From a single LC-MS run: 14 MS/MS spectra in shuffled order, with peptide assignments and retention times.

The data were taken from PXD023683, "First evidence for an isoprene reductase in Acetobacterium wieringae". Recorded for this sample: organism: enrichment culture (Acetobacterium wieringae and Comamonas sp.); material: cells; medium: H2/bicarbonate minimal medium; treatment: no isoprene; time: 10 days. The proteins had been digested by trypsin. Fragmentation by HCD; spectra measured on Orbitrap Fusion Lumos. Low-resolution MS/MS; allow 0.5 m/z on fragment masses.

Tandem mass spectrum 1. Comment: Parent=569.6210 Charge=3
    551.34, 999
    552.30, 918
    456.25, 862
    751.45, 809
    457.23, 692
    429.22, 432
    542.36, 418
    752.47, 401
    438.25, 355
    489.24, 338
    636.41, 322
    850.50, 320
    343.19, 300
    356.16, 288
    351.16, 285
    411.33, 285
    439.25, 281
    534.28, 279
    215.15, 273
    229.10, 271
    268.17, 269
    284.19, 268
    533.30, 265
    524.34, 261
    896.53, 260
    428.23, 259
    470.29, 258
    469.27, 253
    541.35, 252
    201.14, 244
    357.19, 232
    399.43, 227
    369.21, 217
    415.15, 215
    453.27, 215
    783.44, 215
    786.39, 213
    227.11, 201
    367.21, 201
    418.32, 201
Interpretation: IDAEVEEAVDFALASK
Reliability: 0.99
Fragment ions: a_2 = 201.14 | b_4++ = 215.15 | b_2 = 229.10 | y_4 = 418.32 | b_4 or b_8++ = 429.22 | y_5 = 489.24 | y_6 = 636.41 | y_7 = 751.45 | y_7 M+1 = 752.47 | b_7 = 786.39 | y_8 = 850.50
Elution time: 40.8 minutes

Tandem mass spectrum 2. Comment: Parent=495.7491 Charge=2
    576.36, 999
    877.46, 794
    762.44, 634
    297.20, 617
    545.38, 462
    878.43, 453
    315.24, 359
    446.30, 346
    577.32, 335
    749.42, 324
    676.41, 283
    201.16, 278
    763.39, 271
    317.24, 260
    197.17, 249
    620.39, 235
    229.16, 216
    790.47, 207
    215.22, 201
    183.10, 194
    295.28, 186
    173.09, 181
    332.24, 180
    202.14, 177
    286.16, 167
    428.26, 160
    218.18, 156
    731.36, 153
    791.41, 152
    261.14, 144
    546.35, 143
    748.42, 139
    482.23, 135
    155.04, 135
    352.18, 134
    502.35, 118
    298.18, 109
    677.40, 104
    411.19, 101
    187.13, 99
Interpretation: EANMVEGIK
Reliability: 0.99
Fragment ions: a_2 = 173.09 | b_2-H2O = 183.10 | b_2 = 201.16 | b_3-H2O = 297.20 | b_3 = 315.24 | y_3 = 317.24 | y_4-H2O or b_4-H2O = 428.26 | y_4 = 446.30 | y_5 = 545.38 | y_5 M+1 = 546.35 | y_6 = 676.41 | y_6 M+1 = 677.40 | b_7 = 731.36 | y_7 = 790.47
Elution time: 27.3 minutes

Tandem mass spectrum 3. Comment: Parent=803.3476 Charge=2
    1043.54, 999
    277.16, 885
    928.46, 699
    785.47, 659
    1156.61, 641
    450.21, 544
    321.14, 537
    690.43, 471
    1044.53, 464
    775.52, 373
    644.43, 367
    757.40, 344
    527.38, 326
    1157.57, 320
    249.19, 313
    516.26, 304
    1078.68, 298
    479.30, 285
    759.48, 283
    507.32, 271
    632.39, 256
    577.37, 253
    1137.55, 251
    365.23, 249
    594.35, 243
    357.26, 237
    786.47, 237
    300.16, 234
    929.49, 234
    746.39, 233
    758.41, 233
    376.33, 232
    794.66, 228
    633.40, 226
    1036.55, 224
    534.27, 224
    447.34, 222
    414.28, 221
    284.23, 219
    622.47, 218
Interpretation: [+42.0106]-MFELDGNYDNFAK
Reliability: 0.99
Fragment ions: b_2 = 321.14 | y_3 = 365.23 | b_3 = 450.21 | y_4 = 479.30 | y_5-NH3 = 577.37 | y_5 = 594.35 | y_6 = 757.40 | p-H2O++ = 794.66 | y_8 = 928.46 | y_8 M+1 = 929.49 | y_9 = 1043.54 | y_9 M+1 = 1044.53 | y_10 = 1156.61 | y_10 M+1 = 1157.57
Elution time: 41.9 minutes

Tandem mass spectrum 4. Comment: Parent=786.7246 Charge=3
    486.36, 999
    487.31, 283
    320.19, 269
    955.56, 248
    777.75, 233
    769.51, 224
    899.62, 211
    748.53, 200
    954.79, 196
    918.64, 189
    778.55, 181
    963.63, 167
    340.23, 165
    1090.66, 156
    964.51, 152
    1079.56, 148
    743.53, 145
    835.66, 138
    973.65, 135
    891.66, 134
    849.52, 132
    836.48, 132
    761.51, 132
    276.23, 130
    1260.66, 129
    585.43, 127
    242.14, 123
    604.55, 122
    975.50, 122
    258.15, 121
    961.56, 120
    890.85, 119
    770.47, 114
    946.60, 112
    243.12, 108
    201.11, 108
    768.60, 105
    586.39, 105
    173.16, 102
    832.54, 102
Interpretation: VGYLQQNAYNKDDTYVPLEK
Reliability: 0.99
Fragment ions: y_2-H2O = 258.15 | y_2 = 276.23 | b_3 = 320.19 | y_4 = 486.36 | y_4 M+1 = 487.31 | y_5 = 585.43 | y_10++ = 604.55 | y_6 = 748.53 | y_13-H2O++ = 769.51 | y_7-NH3 = 832.54 | y_14++ = 835.66 | y_7 = 849.52 | y_15++ = 899.62 | y_8-H2O = 946.60 | y_16++ = 963.63 | y_8 = 964.51 | y_9 = 1079.56
Elution time: 31.6 minutes

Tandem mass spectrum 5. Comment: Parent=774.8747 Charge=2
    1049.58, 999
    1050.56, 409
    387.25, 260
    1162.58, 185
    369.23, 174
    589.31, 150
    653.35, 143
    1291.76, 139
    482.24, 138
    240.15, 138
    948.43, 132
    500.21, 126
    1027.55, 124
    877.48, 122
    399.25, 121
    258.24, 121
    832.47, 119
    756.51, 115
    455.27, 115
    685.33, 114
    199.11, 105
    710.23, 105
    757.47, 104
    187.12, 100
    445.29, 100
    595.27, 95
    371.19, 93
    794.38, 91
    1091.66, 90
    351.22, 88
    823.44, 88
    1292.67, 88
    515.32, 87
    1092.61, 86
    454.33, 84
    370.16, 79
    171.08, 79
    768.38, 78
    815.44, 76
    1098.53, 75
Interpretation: EKELPELDDDFAK
Reliability: 0.99
Fragment ions: b_2-H2O = 240.15 | b_2 = 258.24 | b_3-H2O = 369.23 | b_3 = 387.25 | b_4-H2O = 482.24 | b_4 = 500.21 | y_5 = 595.27 | y_6 or y_12++ = 710.23 | y_7 = 823.44 | y_9 = 1049.58 | y_9 M+1 = 1050.56 | y_10 = 1162.58 | y_11 = 1291.76 | y_11 M+1 = 1292.67
Elution time: 31.5 minutes

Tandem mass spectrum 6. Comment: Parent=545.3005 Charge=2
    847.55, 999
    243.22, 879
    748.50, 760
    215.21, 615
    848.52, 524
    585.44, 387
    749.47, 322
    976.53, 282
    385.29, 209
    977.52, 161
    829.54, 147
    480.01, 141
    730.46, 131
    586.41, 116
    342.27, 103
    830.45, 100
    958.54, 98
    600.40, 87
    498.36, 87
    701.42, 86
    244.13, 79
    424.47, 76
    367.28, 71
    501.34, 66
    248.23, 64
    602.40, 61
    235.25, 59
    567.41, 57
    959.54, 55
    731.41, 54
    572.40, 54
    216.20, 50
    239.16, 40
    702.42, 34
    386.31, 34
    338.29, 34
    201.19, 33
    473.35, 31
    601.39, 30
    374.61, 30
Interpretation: LEVYSLHTK
Reliability: 0.99
Fragment ions: a_2 = 215.21 | b_2 = 243.22 | y_2 = 248.23 | b_3 = 342.27 | y_3-H2O = 367.28 | y_3 = 385.29 | y_3 M+1 = 386.31 | y_7++ = 424.47 | y_8-H2O++ = 480.01 | y_4 = 498.36 | y_5-H2O = 567.41 | y_5 = 585.44 | y_5 M+1 = 586.41 | y_6-H2O = 730.46 | y_6 = 748.50 | y_6 M+1 = 749.47 | y_7-H2O = 829.54 | y_7-H2O M+1 = 830.45 | y_7 = 847.55 | y_7 M+1 = 848.52 | y_8-H2O = 958.54 | y_8 = 976.53 | y_8 M+1 = 977.52
Elution time: 28.1 minutes

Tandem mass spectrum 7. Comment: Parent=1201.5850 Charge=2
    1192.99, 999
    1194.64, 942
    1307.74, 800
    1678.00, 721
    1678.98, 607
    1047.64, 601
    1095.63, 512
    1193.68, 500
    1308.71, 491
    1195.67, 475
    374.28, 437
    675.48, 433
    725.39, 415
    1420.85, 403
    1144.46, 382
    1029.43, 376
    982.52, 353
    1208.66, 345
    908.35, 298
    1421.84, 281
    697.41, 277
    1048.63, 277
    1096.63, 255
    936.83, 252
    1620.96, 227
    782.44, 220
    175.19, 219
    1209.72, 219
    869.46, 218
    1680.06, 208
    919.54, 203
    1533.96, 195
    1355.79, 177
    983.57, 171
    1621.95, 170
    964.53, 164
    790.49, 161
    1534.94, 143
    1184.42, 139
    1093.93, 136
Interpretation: DTEGGAGHGSLIIFGAEDVSDAKR
Reliability: 0.99
Fragment ions: y_1 = 175.19 | y_3 = 374.28 | y_6 = 675.48 | a_8 = 697.41 | b_8 = 725.39 | b_9 = 782.44 | y_7 = 790.49 | b_10 = 869.46 | y_17++ = 908.35 | y_8 = 919.54 | y_18++ = 936.83 | b_11-H2O = 964.53 | b_11 = 982.52 | b_11 M+1 = 983.57 | y_21++ = 1029.43 | y_10 = 1047.64 | y_10 M+1 = 1048.63 | y_22++ = 1093.93 | b_12 = 1095.63 | b_12 M+1 = 1096.63 | y_23++ = 1144.46 | p-H2O++ = 1192.99 | y_11 = 1194.64 | y_11 M+1 = 1195.67 | b_13 = 1208.66 | b_13 M+1 = 1209.72 | y_12 = 1307.74 | y_12 M+1 = 1308.71 | b_14 = 1355.79 | y_13 = 1420.85 | y_13 M+1 = 1421.84 | y_14 = 1533.96 | y_14 M+1 = 1534.94 | y_15 = 1620.96 | y_15 M+1 = 1621.95 | y_16 = 1678.00 | y_16 M+1 = 1678.98
Elution time: 33.6 minutes

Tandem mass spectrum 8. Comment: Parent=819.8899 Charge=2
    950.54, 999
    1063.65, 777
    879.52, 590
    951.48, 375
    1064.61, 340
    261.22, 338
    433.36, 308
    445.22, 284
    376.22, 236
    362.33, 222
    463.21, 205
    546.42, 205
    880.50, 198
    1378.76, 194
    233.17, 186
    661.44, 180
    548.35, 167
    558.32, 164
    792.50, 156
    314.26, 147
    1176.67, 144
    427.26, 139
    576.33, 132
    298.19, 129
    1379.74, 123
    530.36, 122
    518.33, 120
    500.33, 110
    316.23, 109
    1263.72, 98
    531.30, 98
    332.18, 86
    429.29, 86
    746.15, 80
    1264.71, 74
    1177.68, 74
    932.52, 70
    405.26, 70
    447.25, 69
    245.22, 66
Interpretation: MEDSLLASMDIATNK
Reliability: 0.99
Fragment ions: a_2 = 233.17 | y_2 or b_2 = 261.22 | y_3 = 362.33 | b_3 = 376.22 | y_4 = 433.36 | b_4-H2O = 445.22 | b_4 = 463.21 | y_5 = 546.42 | a_5 = 548.35 | b_5-H2O = 558.32 | b_5 = 576.33 | y_6 = 661.44 | y_7 = 792.50 | y_8 = 879.52 | y_8 M+1 = 880.50 | y_9-H2O = 932.52 | y_9 = 950.54 | y_9 M+1 = 951.48 | y_10 = 1063.65 | y_10 M+1 = 1064.61 | y_11 = 1176.67 | y_11 M+1 = 1177.68 | y_12 = 1263.72 | y_12 M+1 = 1264.71 | y_13 or b_13 = 1378.76
Elution time: 37.4 minutes

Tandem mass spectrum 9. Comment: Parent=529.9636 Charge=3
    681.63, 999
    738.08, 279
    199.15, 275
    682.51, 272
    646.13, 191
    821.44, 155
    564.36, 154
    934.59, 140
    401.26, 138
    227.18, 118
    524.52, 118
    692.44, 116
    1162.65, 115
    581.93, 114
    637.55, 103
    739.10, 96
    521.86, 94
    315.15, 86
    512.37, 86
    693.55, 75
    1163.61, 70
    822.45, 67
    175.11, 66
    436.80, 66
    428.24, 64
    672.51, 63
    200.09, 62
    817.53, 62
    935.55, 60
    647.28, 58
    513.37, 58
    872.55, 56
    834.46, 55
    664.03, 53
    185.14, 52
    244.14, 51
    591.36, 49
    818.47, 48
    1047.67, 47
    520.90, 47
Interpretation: LLAQDLLEKYPER
Reliability: 0.99
Fragment ions: y_1 = 175.11 | a_2 = 199.15 | b_2 = 227.18 | y_3 = 401.26 | y_8++ = 524.52 | y_4 = 564.36 | y_9++ = 581.93 | y_10++ = 646.13 | y_11-H2O++ = 672.51 | y_11++ = 681.63 | y_5 = 692.44 | y_12++ = 738.08 | y_6 = 821.44 | y_6 M+1 = 822.45 | y_7 = 934.59 | y_7 M+1 = 935.55 | y_8 = 1047.67 | y_9 = 1162.65 | y_9 M+1 = 1163.61
Elution time: 34.4 minutes

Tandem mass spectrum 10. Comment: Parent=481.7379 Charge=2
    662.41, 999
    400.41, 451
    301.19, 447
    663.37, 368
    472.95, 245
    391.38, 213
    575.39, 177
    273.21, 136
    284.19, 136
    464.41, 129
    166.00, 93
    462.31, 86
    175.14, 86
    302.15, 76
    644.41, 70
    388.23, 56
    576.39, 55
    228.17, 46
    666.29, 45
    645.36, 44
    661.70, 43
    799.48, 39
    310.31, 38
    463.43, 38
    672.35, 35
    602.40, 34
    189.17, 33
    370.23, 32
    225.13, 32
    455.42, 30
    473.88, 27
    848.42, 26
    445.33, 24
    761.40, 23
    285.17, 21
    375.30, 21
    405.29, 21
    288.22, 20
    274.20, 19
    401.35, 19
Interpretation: YHSLSAER
Reliability: 0.99
Fragment ions: y_1 = 175.14 | a_2 = 273.21 | b_2-NH3 = 284.19 | y_5++ = 288.22 | b_2 = 301.19 | b_3-H2O = 370.23 | y_3 = 375.30 | b_3 = 388.23 | y_7-H2O++ = 391.38 | y_7++ = 400.41 | y_4-NH3 = 445.33 | y_4 = 462.31 | p-H2O++ = 472.95 | y_5 = 575.39 | y_5 M+1 = 576.39 | y_6-H2O = 644.41 | y_6 = 662.41 | y_6 M+1 = 663.37 | y_7 = 799.48
Elution time: 21.9 minutes

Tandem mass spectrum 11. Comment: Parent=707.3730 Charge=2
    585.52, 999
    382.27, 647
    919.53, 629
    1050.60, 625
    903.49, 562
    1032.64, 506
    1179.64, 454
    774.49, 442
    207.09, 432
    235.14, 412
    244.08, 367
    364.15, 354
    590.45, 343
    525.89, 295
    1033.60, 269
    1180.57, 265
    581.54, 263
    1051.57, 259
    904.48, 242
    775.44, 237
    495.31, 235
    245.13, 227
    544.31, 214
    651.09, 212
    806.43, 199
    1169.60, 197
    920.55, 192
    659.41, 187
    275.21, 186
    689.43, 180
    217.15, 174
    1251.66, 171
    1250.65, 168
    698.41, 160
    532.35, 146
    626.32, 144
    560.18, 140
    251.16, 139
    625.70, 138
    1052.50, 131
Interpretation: IMHLIEEASDKK
Reliability: 0.99
Fragment ions: a_2 = 217.15 | b_2 = 245.13 | y_2 = 275.21 | b_3-H2O = 364.15 | b_3 = 382.27 | b_4 = 495.31 | y_10++ = 585.52 | b_5-H2O = 590.45 | y_11++ = 651.09 | y_6-H2O = 659.41 | p-H2O++ = 698.41 | y_7 = 806.43 | y_8 = 919.53 | y_8 M+1 = 920.55 | y_9 = 1032.64 | y_9 M+1 = 1033.60 | y_10 = 1169.60 | b_11-NH3 = 1250.65
Elution time: 27.4 minutes

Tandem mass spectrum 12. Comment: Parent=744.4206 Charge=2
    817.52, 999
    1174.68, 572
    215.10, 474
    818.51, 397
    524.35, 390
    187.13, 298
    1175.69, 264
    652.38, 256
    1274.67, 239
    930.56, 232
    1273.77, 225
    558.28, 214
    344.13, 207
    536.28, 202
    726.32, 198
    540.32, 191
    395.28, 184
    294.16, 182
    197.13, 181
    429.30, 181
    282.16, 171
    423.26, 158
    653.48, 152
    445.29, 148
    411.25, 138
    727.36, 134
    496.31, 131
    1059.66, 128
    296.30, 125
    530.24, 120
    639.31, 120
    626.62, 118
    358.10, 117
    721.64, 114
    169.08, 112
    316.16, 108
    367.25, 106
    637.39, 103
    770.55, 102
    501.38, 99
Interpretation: LTVDEIPAILEKF
Reliability: 0.99
Fragment ions: a_2 = 187.13 | b_2-H2O = 197.13 | b_2 = 215.10 | y_2 = 294.16 | b_3-H2O = 296.30 | b_4-H2O = 411.25 | y_3 = 423.26 | b_4 = 429.30 | a_5 or y_9++ = 530.24 | y_4 = 536.28 | b_5-H2O = 540.32 | b_5 = 558.28 | y_11++ = 637.39 | y_7 = 817.52 | y_7 M+1 = 818.51 | y_8 = 930.56 | y_9 = 1059.66 | y_10 = 1174.68 | y_10 M+1 = 1175.69 | y_11 = 1273.77
Elution time: 44.7 minutes

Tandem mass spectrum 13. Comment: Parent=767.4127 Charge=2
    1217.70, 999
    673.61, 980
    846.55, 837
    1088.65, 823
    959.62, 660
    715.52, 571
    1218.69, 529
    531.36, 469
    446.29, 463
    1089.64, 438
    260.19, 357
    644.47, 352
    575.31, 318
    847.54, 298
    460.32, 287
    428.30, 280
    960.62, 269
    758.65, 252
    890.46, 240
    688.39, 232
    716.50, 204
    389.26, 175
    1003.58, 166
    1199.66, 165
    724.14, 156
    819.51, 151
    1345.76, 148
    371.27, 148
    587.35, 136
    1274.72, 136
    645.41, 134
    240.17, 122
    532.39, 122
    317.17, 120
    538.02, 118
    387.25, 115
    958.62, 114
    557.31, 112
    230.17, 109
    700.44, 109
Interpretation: STKEELMAIAAELK
Reliability: 0.99
Fragment ions: y_2 = 260.19 | b_3 = 317.17 | y_3-H2O = 371.27 | y_3 = 389.26 | b_4-H2O = 428.30 | b_4 = 446.29 | y_4 = 460.32 | y_5 = 531.36 | y_5 M+1 = 532.39 | b_10++ = 538.02 | b_5-H2O = 557.31 | b_5 = 575.31 | y_6 = 644.47 | y_6 M+1 = 645.41 | y_12++ = 673.61 | b_6 = 688.39 | y_7 = 715.52 | y_7 M+1 = 716.50 | y_13++ = 724.14 | p-H2O++ = 758.65 | b_7 = 819.51 | y_8 = 846.55 | y_8 M+1 = 847.54 | b_8 = 890.46 | y_9 = 959.62 | y_9 M+1 = 960.62 | b_9 = 1003.58 | y_10 = 1088.65 | y_10 M+1 = 1089.64 | y_11-H2O = 1199.66 | y_11 = 1217.70 | y_11 M+1 = 1218.69 | b_12 = 1274.72 | y_12 = 1345.76
Elution time: 36.9 minutes

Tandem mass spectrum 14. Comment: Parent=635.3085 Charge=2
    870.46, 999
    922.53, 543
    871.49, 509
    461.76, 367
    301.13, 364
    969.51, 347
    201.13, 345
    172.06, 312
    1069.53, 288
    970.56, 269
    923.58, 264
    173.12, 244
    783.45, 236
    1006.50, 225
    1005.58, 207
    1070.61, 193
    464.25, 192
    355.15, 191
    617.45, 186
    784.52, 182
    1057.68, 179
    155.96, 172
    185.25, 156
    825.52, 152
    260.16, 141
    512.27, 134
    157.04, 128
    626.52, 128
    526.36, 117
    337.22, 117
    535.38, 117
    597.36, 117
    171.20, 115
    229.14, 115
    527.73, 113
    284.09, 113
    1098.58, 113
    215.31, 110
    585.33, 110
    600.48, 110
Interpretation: GNEVSFGDFGLK
Reliability: 0.99
Fragment ions: b_2 = 172.06 | y_2 = 260.16 | b_3-NH3 = 284.09 | b_3 = 301.13 | y_4 = 464.25 | p-H2O++ = 626.52 | y_7 = 783.45 | y_8 = 870.46 | y_8 M+1 = 871.49 | y_9 = 969.51 | y_9 M+1 = 970.56 | y_10 = 1098.58
Elution time: 36.2 minutes